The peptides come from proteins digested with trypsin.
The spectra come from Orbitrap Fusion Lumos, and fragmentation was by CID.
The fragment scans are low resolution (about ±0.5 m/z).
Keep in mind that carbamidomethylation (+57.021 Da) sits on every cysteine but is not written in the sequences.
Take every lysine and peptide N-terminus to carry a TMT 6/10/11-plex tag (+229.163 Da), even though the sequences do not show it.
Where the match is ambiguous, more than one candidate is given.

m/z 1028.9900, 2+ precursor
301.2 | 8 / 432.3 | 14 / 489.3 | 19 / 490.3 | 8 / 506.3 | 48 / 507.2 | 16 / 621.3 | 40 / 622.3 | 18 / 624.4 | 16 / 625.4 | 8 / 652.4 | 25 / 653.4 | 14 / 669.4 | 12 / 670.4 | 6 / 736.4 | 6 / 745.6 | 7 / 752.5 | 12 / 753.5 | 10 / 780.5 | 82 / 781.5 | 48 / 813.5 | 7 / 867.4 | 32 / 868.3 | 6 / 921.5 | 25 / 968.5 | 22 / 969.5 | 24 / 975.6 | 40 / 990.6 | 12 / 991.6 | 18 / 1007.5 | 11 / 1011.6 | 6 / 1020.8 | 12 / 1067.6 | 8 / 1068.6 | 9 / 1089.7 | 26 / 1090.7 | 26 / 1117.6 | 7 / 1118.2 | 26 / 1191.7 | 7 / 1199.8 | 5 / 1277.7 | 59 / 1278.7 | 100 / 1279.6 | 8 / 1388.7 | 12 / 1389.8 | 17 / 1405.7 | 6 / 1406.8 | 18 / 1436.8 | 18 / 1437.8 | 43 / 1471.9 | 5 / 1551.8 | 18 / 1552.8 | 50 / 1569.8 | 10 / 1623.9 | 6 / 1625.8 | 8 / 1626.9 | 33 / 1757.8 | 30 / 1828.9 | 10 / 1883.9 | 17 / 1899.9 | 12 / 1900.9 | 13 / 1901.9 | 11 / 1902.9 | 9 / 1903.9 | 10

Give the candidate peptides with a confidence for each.
1) AMGYQPLVTMDDAMER | 99%

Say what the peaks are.
301.2 [b1+], 432.3 [b2+], 489.3 [b3+], 490.3 [b3+ M+1], 506.3 [y4+], 507.2 [y4+ M+1], 621.3 [y5+], 622.3 [y5+ M+1], 624.4 [a4+], 652.4 [b4+], 653.4 [b4+ M+1], 736.4 [y6+], 752.5 [a5+], 780.5 [b5+], 781.5 [b5+ M+1], 813.5 [y14++], 867.4 [y7+], 868.3 [y7+ M+1], 968.5 [y8+], 990.6 [b7+], 1067.6 [y9+], 1089.7 [b8+], 1277.7 [y11+], 1388.7 [y12-NH3+], 1405.7 [y12+], 1436.8 [b11+], 1551.8 [b12+], 1625.8 [y14+]

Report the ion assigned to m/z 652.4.
Peak at m/z 652.4, assigned b4+: the first 4 residues (AMGY), charge 1+.

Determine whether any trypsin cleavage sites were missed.
Zero missed sites.

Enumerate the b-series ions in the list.
b1, b2, b3, b4, b5, b7, b8, b11 and b12.